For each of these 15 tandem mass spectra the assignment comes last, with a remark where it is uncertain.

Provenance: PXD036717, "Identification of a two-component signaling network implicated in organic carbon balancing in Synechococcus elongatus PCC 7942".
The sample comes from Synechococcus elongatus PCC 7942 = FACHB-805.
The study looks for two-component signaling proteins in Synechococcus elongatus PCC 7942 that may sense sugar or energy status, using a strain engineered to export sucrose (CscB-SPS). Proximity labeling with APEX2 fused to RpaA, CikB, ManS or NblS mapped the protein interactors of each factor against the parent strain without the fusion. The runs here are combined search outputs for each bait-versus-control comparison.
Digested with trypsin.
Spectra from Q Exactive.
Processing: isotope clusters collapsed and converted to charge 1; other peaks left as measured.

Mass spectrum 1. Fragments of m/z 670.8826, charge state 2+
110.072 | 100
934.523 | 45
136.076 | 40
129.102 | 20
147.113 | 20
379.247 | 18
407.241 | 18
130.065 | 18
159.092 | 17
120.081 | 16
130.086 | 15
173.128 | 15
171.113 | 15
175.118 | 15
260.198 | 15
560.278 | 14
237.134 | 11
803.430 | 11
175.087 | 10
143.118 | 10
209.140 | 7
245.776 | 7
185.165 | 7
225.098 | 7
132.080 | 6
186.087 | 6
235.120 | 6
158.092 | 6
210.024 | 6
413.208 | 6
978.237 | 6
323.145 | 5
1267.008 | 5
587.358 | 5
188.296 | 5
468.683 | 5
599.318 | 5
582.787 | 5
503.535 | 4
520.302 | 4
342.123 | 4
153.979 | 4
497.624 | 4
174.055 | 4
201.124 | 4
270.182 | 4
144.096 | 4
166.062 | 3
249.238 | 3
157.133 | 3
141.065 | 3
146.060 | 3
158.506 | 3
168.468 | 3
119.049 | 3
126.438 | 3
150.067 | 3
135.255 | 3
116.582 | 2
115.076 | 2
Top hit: GLVHPSLDYVLK (fairly high, 90%)
Precursor neutral mass: 1339.751 Da
Peaks accounted for:
* 110.07 = imm H
* 934.52 = y8
* 136.08 = imm Y
* 129.10 = y1-H2O
* 147.11 = y1
* 379.25 = a4
* 407.24 = b4
* 130.09 = y1-NH3
* 173.13 = internal SL-CO
* 171.11 = b2
* 260.20 = y2
* 237.13 = internal VH
* 143.12 = a2
* 209.14 = internal VH-CO
* 235.12 = internal HP
* 201.12 = internal SL
* 270.18 = b3

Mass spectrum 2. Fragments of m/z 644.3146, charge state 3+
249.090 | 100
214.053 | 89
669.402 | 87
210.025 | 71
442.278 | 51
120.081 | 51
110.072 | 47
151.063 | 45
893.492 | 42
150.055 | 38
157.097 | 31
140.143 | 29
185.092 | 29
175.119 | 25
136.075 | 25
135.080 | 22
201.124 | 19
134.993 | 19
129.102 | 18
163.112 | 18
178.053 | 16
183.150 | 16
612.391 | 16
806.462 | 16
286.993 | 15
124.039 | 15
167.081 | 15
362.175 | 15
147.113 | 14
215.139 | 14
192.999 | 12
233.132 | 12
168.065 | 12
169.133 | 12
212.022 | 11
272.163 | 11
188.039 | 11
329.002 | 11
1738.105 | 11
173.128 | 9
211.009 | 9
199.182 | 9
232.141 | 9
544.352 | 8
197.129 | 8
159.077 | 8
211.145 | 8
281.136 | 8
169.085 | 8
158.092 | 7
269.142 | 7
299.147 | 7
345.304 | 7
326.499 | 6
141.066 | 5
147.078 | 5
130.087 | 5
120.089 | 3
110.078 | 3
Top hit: TM(+15.99)IEGFDDISHGGLPIGR (high, 99%)
Precursor neutral mass: 1929.922 Da
Peaks accounted for:
* 249.09 = b2
* 669.40 = y7
* 442.28 = y4
* 120.08 = imm F
* 110.07 = imm H
* 893.49 = y9
* 185.09 = b2-CH4SO
* 175.12 = y1
* 612.39 = y6
* 806.46 = y8
* 362.18 = b3
* 232.14 = y2
* 158.09 = y1-NH3

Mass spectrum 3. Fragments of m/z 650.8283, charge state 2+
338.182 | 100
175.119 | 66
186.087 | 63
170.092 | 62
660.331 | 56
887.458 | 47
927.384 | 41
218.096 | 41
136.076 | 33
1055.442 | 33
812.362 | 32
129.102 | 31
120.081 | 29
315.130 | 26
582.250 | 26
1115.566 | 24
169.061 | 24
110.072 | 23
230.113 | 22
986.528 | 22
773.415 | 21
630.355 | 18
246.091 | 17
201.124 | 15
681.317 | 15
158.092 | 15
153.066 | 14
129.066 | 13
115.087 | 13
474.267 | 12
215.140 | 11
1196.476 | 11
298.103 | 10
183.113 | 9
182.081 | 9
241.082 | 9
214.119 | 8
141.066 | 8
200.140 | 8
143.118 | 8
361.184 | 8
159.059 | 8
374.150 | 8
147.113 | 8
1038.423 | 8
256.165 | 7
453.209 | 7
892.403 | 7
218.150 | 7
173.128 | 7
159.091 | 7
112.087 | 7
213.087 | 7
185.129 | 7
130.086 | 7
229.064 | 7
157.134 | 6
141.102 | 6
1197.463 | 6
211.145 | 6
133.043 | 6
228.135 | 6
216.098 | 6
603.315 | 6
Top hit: GQEVNLGELADR (high, 99%)
Precursor neutral mass: 1299.642 Da
Peaks accounted for:
* 175.12 = y1
* 186.09 = b2
* 660.33 = y6
* 887.46 = y8
* 315.13 = b3
* 1115.57 = y10
* 169.06 = b2-NH3
* 986.53 = y9
* 773.42 = y7
* 681.32 = b7-NH3
* 158.09 = a2
* 474.27 = y4
* 298.10 = b3-NH3
* 361.18 = y3
* 112.09 = imm R-NH3
* 603.32 = y5

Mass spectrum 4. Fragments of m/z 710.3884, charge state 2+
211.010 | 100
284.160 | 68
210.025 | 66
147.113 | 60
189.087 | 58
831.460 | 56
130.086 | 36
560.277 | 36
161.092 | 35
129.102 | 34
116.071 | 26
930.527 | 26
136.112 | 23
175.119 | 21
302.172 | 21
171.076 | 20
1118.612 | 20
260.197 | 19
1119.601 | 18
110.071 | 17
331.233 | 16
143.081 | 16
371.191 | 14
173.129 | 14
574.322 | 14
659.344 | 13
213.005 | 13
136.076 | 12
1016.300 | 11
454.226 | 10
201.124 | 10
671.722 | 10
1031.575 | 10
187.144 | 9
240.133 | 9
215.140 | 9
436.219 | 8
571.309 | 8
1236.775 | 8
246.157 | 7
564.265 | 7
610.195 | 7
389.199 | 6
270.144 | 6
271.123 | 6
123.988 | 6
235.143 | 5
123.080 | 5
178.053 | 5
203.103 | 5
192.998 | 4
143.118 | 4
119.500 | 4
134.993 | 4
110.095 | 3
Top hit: STLSTVEKNEAIK (high, 99%)
Precursor neutral mass: 1418.762 Da
Peaks accounted for:
* 284.16 = b3-H2O
* 147.11 = y1
* 189.09 = b2
* 831.46 = y7
* 130.09 = y1-NH3
* 161.09 = a2
* 129.10 = y1-H2O
* 930.53 = y8
* 302.17 = b3
* 171.08 = b2-H2O
* 1118.61 = y10
* 260.20 = y2
* 331.23 = y3
* 371.19 = b4-H2O
* 173.13 = internal LS-CO
* 574.32 = y5
* 201.12 = internal LS
* 1031.58 = y9
* 187.14 = internal TL-CO
* 215.14 = internal TL
* 571.31 = b6-H2O
* 389.20 = b4

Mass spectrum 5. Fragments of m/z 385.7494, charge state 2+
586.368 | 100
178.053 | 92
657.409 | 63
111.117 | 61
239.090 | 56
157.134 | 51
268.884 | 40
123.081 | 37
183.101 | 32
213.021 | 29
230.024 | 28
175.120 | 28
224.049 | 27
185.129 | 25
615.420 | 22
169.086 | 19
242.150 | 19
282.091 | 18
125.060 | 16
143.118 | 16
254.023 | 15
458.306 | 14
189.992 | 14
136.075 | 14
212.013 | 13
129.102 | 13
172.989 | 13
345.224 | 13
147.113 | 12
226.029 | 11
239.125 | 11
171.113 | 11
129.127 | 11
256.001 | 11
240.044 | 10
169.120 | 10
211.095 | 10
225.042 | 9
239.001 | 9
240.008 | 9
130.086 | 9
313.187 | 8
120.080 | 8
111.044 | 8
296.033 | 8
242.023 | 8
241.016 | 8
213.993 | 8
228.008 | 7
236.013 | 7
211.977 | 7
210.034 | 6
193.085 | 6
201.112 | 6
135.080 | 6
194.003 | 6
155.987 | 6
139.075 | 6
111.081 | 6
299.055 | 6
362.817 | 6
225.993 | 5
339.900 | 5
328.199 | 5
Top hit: LAGAIAVR (high, 98%)
Precursor neutral mass: 769.484 Da
Peaks accounted for:
* 586.37 = y6
* 657.41 = y7
* 157.13 = a2
* 175.12 = y1
* 185.13 = b2
* 242.15 = b3
* 458.31 = y4
* 345.22 = y3
* 313.19 = b4
* 328.20 = y3-NH3

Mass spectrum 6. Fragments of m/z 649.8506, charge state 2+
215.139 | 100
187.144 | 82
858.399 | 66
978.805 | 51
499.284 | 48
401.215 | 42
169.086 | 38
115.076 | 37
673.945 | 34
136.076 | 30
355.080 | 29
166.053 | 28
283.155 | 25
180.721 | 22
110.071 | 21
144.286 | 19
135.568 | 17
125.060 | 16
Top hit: TLLLGVGEDPER (fairly high, 90%)
Precursor neutral mass: 1297.687 Da
Peaks accounted for:
* 215.14 = b2
* 187.14 = a2
* 858.40 = y8
* 401.22 = y3

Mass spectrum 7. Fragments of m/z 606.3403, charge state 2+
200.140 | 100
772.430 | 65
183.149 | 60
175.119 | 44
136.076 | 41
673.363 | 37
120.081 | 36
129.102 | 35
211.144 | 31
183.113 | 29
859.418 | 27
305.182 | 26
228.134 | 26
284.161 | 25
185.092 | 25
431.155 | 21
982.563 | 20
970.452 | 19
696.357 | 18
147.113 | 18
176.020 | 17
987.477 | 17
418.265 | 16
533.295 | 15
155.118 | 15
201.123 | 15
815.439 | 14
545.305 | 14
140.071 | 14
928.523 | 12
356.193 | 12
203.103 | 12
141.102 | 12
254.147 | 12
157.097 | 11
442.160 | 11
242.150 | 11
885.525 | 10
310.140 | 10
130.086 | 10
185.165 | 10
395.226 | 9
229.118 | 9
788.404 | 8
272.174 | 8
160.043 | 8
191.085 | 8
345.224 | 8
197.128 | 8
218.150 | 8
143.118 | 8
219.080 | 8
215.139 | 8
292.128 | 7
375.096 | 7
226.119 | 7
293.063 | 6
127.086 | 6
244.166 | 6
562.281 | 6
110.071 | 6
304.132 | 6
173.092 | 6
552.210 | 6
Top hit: SPVIEQVNLGR (fairly high, 90%)
Precursor neutral mass: 1210.666 Da
Peaks accounted for:
* 175.12 = y1
* 284.16 = b3
* 185.09 = b2
* 815.44 = y7
* 928.52 = y8
* 157.10 = a2
* 345.22 = y3

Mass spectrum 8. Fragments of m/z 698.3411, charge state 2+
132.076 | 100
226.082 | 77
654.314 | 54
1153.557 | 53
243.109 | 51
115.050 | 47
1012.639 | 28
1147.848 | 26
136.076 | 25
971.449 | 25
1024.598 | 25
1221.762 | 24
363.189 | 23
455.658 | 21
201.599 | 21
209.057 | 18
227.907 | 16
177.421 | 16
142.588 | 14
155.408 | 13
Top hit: NQADTLVYQSEK (fairly high, 90%)
Precursor neutral mass: 1394.668 Da
Peaks accounted for:
* 226.08 = b2-NH3
* 654.31 = y5
* 1153.56 = y10
* 243.11 = b2
* 136.08 = imm Y
* 363.19 = y3

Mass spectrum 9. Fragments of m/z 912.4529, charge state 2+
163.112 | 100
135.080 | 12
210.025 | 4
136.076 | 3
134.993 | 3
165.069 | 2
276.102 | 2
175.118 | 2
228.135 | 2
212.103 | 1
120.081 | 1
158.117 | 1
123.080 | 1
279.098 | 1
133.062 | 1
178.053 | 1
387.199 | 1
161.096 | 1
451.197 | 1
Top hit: M(+15.99)QGSTGTNLLQLLEM(+15.99)R (low, 60%); none of these (low, 40%)
Precursor neutral mass: 1822.891 Da
Peaks accounted for:
* 276.10 = b2
* 175.12 = y1
* 212.10 = b2-CH4SO
* 387.20 = y3-CH4SO
* 451.20 = y3

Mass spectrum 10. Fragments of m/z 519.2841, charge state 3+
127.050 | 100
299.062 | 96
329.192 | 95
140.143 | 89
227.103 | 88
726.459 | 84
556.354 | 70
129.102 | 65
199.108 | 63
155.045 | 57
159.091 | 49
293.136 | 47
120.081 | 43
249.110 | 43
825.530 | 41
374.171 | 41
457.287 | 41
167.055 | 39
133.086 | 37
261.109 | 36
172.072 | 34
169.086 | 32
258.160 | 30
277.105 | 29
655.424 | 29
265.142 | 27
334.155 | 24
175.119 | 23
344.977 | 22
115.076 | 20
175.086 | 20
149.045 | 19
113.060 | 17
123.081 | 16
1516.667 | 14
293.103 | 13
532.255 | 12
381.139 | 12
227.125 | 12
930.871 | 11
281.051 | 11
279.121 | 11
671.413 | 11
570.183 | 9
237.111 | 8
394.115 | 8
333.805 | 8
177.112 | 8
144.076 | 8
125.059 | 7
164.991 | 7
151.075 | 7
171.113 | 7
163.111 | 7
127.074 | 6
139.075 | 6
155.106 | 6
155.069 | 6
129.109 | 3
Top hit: GNPEFWVAVVKPGR (high, 99%)
Precursor neutral mass: 1554.830 Da
Peaks accounted for:
* 329.19 = y3
* 726.46 = y7
* 556.35 = y5
* 155.05 = b2-NH3
* 159.09 = imm W
* 120.08 = imm F
* 825.53 = y8
* 374.17 = internal PEF
* 457.29 = y4
* 172.07 = b2
* 655.42 = y6
* 175.12 = y1
* 381.14 = b4-NH3
* 144.08 = a2

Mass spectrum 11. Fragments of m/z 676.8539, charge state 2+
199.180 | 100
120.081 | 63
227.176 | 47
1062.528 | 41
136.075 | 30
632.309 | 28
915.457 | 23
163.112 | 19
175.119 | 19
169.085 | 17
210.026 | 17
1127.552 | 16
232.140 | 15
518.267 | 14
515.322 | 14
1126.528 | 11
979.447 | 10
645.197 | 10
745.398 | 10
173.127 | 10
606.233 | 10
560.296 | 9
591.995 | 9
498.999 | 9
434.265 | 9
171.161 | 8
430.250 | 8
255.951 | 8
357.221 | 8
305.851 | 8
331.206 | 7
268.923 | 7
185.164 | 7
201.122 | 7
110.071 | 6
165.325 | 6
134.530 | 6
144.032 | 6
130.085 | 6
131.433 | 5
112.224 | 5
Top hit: LIFSM(+15.99)LNNTQR (high, 99%)
Precursor neutral mass: 1351.693 Da
Peaks accounted for:
* 199.18 = a2
* 120.08 = imm F
* 227.18 = b2
* 1062.53 = y9-CH4SO
* 632.31 = y5
* 915.46 = y8-CH4SO
* 175.12 = y1
* 518.27 = y4
* 1126.53 = y9
* 979.45 = y8
* 745.40 = y6

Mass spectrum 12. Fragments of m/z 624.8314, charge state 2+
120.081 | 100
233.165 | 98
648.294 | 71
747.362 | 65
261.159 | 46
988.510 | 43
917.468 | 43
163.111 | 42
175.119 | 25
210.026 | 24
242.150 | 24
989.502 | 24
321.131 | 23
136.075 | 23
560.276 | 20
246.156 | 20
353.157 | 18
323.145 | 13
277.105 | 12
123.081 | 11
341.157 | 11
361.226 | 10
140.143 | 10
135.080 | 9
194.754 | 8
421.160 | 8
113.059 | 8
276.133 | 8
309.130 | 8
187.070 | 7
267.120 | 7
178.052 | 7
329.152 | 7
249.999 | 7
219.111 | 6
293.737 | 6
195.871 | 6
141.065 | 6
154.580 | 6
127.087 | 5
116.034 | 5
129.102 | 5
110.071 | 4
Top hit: LFAGLVGESEAR (high, 99%)
Precursor neutral mass: 1247.648 Da
Peaks accounted for:
* 120.08 = imm F
* 233.17 = a2
* 648.29 = y6
* 747.36 = y7
* 261.16 = b2
* 988.51 = y10
* 917.47 = y9
* 175.12 = y1
* 242.15 = internal AGL
* 246.16 = y2
* 276.13 = internal FAG
* 187.07 = internal GE
* 219.11 = internal FA

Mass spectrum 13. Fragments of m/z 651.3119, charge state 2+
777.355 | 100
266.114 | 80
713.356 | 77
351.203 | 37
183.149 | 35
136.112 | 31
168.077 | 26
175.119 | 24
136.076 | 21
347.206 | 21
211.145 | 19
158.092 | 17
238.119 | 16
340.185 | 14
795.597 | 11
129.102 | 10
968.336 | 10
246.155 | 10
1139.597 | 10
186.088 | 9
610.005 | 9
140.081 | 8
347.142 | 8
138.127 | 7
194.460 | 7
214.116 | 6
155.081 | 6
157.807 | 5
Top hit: QGPLEPAM(+15.99)DTAR (fairly high, 90%)
Precursor neutral mass: 1300.609 Da
Peaks accounted for:
* 777.36 = y7
* 266.11 = b3-NH3
* 713.36 = y7-CH4SO
* 183.15 = internal PL-CO
* 168.08 = b2-H2O
* 175.12 = y1
* 347.21 = y3
* 211.15 = internal PL
* 158.09 = a2
* 340.19 = internal PLE
* 246.16 = y2
* 186.09 = b2
* 155.08 = internal GP

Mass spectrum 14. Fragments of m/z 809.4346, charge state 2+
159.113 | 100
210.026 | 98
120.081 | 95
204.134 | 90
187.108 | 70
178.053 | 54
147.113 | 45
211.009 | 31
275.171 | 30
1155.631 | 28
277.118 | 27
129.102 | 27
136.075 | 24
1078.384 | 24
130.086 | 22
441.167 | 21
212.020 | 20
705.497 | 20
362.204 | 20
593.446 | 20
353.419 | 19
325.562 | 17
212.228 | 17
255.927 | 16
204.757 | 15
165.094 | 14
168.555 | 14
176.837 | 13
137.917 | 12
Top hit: SVFENEIRPALSAGK (fairly high, 90%)
Precursor neutral mass: 1616.855 Da
Peaks accounted for:
* 159.11 = a2
* 120.08 = imm F
* 204.13 = y2
* 187.11 = b2
* 147.11 = y1
* 275.17 = y3
* 277.12 = internal FE
* 129.10 = y1-H2O
* 130.09 = y1-NH3
* 362.20 = y4

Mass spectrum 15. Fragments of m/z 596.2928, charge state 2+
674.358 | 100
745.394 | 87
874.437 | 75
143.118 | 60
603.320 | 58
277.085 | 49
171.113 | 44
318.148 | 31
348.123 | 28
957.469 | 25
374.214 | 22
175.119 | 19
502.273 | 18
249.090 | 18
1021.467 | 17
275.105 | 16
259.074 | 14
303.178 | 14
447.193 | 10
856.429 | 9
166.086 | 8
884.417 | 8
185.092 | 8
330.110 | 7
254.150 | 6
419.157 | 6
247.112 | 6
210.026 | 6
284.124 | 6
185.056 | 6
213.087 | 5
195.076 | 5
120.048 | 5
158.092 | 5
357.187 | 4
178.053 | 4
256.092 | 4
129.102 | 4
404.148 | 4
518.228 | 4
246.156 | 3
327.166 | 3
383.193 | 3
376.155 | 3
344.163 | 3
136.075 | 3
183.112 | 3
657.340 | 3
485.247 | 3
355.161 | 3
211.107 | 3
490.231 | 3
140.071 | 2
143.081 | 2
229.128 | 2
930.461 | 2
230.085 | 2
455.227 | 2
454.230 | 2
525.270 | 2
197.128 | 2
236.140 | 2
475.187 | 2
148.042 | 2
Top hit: AVM(+15.99)EAATQAGAR (high, 99%)
Precursor neutral mass: 1190.571 Da
Peaks accounted for:
* 674.36 = y7
* 745.39 = y8
* 874.44 = y9
* 143.12 = a2
* 603.32 = y6
* 277.09 = internal M(+15.99)E
* 171.11 = b2
* 318.15 = b3
* 348.12 = internal M(+15.99)EA
* 957.47 = y10-CH4SO
* 374.21 = y4
* 175.12 = y1
* 502.27 = y5
* 249.09 = internal M(+15.99)E-CO
* 1021.47 = y10
* 259.07 = internal M(+15.99)E-H2O
* 303.18 = y3
* 447.19 = b4
* 856.43 = y9-H2O
* 330.11 = internal M(+15.99)EA-H2O
* 254.15 = b3-CH4SO
* 419.16 = internal M(+15.99)EAA
* 247.11 = internal VM(+15.99)
* 158.09 = y1-NH3
* 357.19 = y4-NH3
* 518.23 = b5
* 246.16 = y2
* 383.19 = b4-CH4SO
* 376.16 = internal VM(+15.99)E
* 485.25 = y5-NH3
* 490.23 = a5
* 143.08 = internal AA
* 229.13 = y2-NH3
* 454.23 = b5-CH4SO